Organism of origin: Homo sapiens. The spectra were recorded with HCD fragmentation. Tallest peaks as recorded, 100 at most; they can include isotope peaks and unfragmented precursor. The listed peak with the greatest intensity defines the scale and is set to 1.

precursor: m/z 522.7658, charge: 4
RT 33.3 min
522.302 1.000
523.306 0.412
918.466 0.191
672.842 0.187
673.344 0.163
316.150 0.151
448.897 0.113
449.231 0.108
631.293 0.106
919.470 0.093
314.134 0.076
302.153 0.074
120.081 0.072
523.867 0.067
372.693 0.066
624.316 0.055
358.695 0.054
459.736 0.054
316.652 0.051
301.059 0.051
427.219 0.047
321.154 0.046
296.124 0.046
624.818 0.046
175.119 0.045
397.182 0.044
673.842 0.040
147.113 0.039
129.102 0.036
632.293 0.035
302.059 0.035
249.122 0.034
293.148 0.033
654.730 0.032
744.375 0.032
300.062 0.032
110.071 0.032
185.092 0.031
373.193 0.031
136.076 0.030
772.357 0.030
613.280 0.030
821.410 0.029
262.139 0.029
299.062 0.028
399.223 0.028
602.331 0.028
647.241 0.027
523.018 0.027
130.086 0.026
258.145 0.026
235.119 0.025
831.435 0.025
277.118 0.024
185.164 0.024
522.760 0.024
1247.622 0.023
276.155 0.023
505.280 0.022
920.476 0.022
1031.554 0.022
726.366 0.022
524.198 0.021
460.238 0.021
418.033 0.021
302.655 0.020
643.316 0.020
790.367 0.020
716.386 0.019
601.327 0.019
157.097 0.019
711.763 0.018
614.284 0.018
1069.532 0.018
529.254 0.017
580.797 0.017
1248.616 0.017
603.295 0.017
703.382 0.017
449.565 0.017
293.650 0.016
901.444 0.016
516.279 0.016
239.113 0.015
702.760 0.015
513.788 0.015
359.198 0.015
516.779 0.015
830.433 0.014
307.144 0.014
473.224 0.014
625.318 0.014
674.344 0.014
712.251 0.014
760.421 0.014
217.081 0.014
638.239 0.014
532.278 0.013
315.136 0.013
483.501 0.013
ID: ASHTPHLPSELPPRYEEK
Est. probability: 0.99
Also possible: -
Theoretical neutral mass: 2087.0436 Da
Precursor mass error: -4.5 ppm
From protein: Transmembrane protein 171 (TMEM171, Q8WVE6)
Protein's organism: Homo sapiens
Precursor neutral mass: 2087.034 Da
Annotated peaks:
110.07,immonium H
129.10,y1-H2O
130.09,y1-NH3
136.08,immonium Y
147.11,y1
157.10,PS-CO internal
185.09,PS internal
217.08,SE internal
235.12,PH internal
239.11,HT internal
258.15,y2-H2O
276.16,y2
296.12,PSE-H2O internal
307.14,b6-H2O²⁺
314.13,PSE internal
315.14,PSE internal+i
316.15,b6²⁺
316.65,b6²⁺+i
372.69,b7²⁺
373.19,b7²⁺+i
397.18,b4
427.22,LPSE internal
448.90,y11³⁺
449.23,y11³⁺+i
449.57,y11³⁺+2i
459.74,y7²⁺
460.24,y7²⁺+i
473.22,HTPH internal
516.28,y8²⁺
516.78,y8²⁺+i
529.25,b10²⁺
532.28,y13³⁺
580.80,y9²⁺
603.30,a6
613.28,b6-H2O
614.28,b6-H2O+i
624.32,y10²⁺
624.82,y10²⁺+i
625.32,y10²⁺+2i
631.29,b6
632.29,b6+i
643.32,PPRYE internal
672.84,y11²⁺
673.34,y11²⁺+i
673.84,y11²⁺+2i
674.34,y11²⁺+3i
716.39,a7
726.37,b7-H2O
744.38,b7
772.36,PPRYEE internal
821.41,y6
901.44,y7-NH3
918.47,y7
919.47,y7+i
920.48,y7+2i
1031.55,y8
1247.62,y10
1248.62,y10+i